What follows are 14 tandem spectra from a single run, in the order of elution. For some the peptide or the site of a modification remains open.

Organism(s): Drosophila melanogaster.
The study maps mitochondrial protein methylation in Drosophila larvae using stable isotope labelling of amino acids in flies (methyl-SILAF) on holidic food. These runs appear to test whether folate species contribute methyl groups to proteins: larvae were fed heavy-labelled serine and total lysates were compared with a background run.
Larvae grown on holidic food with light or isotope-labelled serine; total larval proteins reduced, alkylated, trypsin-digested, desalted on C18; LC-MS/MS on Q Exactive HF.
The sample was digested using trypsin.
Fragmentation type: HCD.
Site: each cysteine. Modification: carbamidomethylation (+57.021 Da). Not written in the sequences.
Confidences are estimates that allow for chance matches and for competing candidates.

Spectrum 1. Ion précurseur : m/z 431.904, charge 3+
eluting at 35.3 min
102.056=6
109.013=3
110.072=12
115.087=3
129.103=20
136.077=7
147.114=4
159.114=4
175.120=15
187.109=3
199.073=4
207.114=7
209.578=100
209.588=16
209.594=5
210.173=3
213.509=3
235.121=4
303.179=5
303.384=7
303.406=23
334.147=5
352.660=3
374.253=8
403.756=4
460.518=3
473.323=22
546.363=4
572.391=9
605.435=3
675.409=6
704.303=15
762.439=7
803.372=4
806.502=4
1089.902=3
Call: EDDKPHVVAKR
Est. probability: 0.95
Close rivals: none in contention
Cleavages seen: 5 of 10
Order taken from the database: E1-K4, P5-H6, A9-K10
Fragment matches: 175.120 (y1), 374.253 (y3), 473.323 (y4), 572.391 (y5), 806.502 (y7), 403.756 (y7^2), 704.303 (b6-H2O), 352.660 (b6-H2O^2), 803.372 (b7-H2O), 102.056 (a1), 110.072 (immonium H)

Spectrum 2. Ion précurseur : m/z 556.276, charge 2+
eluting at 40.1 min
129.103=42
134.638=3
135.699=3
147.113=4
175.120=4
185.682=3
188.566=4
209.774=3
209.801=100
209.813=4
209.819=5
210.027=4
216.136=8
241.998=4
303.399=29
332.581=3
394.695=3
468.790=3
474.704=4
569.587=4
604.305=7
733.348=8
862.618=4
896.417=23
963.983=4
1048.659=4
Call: unknown

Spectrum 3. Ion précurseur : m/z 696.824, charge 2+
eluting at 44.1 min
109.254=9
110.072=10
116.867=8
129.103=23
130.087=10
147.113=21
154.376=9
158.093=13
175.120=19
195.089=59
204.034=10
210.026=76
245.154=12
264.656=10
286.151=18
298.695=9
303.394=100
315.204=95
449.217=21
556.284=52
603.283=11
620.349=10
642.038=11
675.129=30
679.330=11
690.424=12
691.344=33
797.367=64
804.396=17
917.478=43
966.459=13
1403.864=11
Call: unassigned

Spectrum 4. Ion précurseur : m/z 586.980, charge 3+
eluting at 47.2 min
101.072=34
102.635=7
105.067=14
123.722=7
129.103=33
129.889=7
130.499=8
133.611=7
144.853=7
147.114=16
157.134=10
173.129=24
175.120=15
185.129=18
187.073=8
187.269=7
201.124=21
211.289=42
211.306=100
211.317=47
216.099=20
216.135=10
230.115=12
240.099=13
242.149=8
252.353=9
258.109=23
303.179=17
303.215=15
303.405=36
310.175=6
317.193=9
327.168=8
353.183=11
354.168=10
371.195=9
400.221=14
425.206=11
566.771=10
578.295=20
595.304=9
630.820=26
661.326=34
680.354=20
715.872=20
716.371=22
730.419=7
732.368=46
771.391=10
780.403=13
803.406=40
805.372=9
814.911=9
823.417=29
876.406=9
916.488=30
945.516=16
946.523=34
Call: LSQAVAQTEQERDRK
Est. probability: 0.98
Close rivals: none in contention
Cleavages seen: 8 of 14
Order taken from the database: Q7-D13
Fragment matches: 147.114 (y1), 303.215 (y2), 595.304 (y9^2), 630.820 (y10^2), 680.354 (y11^2), 715.872 (y12^2), 823.417 (y14^2), 201.124 (b2), 400.221 (b4), 129.103 (y1-H2O), 771.391 (y13-NH3^2), 814.911 (y14-NH3^2), 173.129 (a2), 101.072 (immonium Q), 716.371 (y12^2 M+1)

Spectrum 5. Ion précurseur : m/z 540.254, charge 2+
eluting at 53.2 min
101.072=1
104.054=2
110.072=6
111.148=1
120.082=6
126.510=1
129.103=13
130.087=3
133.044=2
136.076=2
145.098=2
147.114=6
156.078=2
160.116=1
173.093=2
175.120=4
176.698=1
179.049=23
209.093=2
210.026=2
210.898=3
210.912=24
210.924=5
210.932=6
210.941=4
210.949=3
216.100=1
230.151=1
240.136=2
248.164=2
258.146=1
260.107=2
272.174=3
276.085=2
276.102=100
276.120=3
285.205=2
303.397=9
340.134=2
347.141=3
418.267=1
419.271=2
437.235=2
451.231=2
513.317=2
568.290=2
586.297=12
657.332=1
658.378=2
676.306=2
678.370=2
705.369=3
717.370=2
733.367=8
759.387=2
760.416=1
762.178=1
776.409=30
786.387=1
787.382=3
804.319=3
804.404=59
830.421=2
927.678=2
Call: no reliable match

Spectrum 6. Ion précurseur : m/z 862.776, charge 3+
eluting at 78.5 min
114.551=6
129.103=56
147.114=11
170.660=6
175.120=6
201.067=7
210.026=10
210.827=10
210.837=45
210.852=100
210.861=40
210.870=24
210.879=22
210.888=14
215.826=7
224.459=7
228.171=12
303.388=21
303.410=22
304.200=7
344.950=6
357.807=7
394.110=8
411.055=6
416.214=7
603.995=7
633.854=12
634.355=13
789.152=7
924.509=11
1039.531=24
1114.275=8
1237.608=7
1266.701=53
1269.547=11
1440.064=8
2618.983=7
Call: unassigned

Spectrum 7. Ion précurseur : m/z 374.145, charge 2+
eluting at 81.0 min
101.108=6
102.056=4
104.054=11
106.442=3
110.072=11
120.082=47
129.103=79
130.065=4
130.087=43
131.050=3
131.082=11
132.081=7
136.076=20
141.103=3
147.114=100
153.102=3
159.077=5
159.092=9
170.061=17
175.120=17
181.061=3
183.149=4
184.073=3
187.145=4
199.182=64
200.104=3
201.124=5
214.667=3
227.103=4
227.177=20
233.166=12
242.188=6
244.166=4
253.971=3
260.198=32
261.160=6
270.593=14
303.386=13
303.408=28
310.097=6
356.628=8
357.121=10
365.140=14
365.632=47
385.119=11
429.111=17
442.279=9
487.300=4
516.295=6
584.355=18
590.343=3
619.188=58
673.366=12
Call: none found

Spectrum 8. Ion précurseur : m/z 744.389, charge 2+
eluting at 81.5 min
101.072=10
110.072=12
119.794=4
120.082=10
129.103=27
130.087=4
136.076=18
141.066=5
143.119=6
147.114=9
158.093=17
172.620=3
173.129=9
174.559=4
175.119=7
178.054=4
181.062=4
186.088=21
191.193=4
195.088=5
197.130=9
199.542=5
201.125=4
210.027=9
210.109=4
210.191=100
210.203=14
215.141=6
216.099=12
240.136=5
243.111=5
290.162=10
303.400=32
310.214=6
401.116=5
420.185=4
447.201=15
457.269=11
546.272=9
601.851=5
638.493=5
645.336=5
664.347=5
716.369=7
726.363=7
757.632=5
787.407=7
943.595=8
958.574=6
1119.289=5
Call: not identified

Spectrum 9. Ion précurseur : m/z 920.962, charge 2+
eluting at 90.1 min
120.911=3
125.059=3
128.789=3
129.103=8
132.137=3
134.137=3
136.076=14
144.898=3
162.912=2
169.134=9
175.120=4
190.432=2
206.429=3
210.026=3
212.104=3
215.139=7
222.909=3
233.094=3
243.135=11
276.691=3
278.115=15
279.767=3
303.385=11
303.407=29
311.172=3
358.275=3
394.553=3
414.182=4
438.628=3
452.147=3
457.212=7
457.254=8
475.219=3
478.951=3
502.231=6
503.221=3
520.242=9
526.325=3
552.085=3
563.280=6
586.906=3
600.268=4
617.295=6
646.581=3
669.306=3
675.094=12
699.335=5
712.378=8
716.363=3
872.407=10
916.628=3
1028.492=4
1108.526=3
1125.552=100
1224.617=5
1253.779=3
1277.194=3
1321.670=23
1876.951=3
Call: no peptide assigned

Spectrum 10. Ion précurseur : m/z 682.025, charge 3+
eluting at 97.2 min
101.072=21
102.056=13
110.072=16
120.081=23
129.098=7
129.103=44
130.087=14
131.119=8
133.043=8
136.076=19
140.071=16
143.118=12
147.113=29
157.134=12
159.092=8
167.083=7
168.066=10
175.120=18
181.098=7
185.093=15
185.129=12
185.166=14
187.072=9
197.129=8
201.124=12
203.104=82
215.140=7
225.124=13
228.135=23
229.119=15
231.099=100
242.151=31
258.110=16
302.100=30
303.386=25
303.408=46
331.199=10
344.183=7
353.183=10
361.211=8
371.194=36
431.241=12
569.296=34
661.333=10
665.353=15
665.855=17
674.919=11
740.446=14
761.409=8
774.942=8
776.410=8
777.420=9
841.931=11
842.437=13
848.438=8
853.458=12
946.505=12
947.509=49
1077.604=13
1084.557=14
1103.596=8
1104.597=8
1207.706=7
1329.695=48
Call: unassigned

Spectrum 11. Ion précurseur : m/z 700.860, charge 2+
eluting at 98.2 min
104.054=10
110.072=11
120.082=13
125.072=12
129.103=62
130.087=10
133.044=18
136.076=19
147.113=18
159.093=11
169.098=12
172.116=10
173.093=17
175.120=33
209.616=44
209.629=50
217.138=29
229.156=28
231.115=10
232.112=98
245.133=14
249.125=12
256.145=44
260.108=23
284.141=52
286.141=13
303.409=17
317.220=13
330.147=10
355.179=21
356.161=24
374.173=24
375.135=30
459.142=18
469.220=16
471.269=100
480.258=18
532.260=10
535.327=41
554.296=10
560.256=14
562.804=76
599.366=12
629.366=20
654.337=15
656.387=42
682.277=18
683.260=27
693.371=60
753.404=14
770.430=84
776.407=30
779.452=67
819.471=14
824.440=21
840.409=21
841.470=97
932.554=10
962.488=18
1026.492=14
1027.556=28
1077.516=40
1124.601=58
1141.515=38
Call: unidentified
A peptide near this m/z would explain some peaks: CVDWM[+15.9949]GGVGFTR, 2+, precursor 700.81. Ions: 175.120 (y1), 260.108 (b2), 375.135 (b3), 480.258 (y4), 693.371 (y7), 840.409 (y8), 1141.515 (y10)

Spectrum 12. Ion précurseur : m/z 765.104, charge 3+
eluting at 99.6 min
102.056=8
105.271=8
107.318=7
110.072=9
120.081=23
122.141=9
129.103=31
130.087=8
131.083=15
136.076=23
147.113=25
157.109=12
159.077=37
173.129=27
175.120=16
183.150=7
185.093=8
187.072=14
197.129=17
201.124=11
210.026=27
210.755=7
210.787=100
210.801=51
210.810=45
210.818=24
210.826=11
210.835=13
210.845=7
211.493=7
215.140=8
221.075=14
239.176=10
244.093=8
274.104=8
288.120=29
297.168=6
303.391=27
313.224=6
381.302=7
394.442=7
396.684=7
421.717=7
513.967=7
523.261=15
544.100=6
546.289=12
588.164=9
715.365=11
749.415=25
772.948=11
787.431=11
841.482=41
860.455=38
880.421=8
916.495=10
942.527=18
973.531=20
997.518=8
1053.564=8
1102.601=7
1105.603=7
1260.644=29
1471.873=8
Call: none found

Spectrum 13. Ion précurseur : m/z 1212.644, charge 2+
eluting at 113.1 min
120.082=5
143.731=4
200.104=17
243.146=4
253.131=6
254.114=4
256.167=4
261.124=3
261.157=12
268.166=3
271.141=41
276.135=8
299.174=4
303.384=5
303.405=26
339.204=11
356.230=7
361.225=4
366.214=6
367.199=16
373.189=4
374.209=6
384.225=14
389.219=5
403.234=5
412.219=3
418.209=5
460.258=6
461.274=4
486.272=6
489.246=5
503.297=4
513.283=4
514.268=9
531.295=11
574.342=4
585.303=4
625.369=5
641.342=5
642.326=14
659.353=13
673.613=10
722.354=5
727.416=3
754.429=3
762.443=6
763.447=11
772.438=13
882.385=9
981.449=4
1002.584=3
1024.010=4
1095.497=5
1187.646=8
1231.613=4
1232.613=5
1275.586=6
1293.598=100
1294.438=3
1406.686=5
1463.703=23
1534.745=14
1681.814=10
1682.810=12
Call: unidentified

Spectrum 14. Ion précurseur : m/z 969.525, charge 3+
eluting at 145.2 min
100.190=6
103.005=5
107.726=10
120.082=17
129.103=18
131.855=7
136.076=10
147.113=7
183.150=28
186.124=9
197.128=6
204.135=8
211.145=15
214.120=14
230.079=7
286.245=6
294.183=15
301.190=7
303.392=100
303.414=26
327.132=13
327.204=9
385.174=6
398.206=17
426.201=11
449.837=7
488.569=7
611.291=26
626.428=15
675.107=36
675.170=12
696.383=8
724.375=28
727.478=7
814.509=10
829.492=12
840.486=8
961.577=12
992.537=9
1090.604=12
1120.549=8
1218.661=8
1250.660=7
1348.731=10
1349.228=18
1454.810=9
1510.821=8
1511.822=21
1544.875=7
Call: LPPVEVEEVLGEANVLQNFLINEGRK
Est. probability: 0.90
Close rivals: none in contention
Cleavages seen: 7 of 25
Order taken from the database: L1-P2, P3-V4, E5-V9, L10-L16, N18-F19, L20-R25
Fragment matches: 147.113 (y1), 829.492 (y7), 1090.604 (y9), 1218.661 (y10), 1250.660 (y22^2), 1348.731 (y24^2), 211.145 (b2), 992.537 (b9), 129.103 (y1-H2O), 183.150 (a2), 120.082 (immonium F), 1349.228 (y24^2 M+1)